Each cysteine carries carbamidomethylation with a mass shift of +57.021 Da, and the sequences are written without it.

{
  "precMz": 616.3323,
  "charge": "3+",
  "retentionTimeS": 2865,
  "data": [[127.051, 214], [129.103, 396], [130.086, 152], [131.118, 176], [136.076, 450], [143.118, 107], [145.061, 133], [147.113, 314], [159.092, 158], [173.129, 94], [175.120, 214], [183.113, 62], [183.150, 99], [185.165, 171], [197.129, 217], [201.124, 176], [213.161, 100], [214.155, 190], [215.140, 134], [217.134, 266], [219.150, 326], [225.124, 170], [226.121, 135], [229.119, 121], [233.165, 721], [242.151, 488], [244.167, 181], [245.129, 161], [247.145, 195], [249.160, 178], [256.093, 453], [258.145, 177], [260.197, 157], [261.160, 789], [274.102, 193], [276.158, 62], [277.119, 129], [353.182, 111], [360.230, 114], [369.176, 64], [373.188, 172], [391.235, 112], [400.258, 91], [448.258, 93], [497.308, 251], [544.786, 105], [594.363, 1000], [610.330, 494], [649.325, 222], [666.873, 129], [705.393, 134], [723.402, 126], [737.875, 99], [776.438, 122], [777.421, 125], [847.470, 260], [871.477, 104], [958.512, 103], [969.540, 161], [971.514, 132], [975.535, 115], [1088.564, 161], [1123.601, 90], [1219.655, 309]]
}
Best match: GSELQLPFQACLKVEK (high, 99%)
PTMs: only the fixed ones
Elemental formula: C82H135N21O25S
Theoretical neutral mass: 1845.9659 Da
Precursor error: +5.0 ppm
Explained intensity: 30%
Bonds covered: 9 of 15
From protein: Pre-mRNA-processing-splicing factor 8 (Prpf8, Q99PV0)
Species: Mus musculus
Order not fixed by the main ion series: G1-S2, L4-Q5, P7-F8, C11-V14
Peak assignments: 127.051 (b(2)-H2O), 129.103 (y(1)-H2O), 130.086 (y(1)-NH3), 145.061 (b(2)), 147.113 (y(1)), 256.093 (b(3)-H2O), 258.145 (y(2)-H2O), 274.102 (b(3)), 276.158 (y(2)), 369.176 (b(4)-H2O), 373.188 (internal PFQ), 610.330 (y(10)(2+)), 666.873 (y(11)(2+)), 776.438 (y(6)), 777.421 (b(14)-H2O(2+)), 847.470 (y(7)), 958.512 (y(8)-NH3), 975.535 (y(8)), 1219.655 (y(10))

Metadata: The sample was obtained from Mus musculus. Experimental condition: strain: GAN-KP gastric cancer cells; material: extracellular vesicles from conditioned medium. Enzymatic digestion was performed using trypsin. The peptides were measured on Q Exactive.